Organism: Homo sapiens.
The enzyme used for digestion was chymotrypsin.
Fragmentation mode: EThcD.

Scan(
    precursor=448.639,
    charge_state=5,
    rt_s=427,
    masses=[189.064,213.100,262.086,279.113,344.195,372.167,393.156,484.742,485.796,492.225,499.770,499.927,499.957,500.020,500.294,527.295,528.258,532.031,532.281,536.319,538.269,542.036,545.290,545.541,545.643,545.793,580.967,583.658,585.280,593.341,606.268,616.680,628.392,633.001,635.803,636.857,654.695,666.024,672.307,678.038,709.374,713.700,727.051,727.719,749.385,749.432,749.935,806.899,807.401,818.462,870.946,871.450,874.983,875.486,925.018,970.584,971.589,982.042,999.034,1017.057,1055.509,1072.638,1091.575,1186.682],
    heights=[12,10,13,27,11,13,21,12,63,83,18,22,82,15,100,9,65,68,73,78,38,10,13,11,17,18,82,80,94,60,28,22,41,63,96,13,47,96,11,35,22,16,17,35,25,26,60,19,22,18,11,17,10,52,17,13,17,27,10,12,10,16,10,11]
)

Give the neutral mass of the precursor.
Subtract 1.00728 from the m/z and multiply the result by 5: 2238.159 Da.

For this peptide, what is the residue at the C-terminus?
That is leucine or isoleucine (L/I).

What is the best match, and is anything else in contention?
TC(cam)NVNHKPSNTKVDKRVEL
Match probability: 0.99
Other possibilities: -

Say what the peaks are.
500.294 z(4); 635.803 c(11)++; 666.024 c(17)+++; 585.280 c(10)++; 492.225 c(4); 580.967 c(15)+++; 499.957 z(13)+++; 583.658 z(15)+++; 536.319 z(9)++; 528.258 c(9)++; 633.001 c(16)+++; 485.796 z(8)++; 593.341 z(10)++; 654.695 z(17)+++; 628.392 z(5); 538.269 c(14)+++; 606.268 c(5); 279.113 c(2); 749.432 z(13)++; 749.385 c(13)++; 616.680 z(16)+++; 807.401 c(14)++ 13C; 499.927 c(13)+++; 393.156 c(3); 806.899 c(14)++; 545.643 z(14)+++; 971.589 z(8)+H; 871.450 c(15)++ 13C; 1072.638 z(9)+H; 970.584 z(8); 372.167 c(6)++; 262.086 b(2); 636.857 z(11)++; 484.742 c(8)++; 1186.682 z(10)+H; 344.195 z(3); 870.946 c(15)++; 1055.509 c(9); 874.983 z(15)++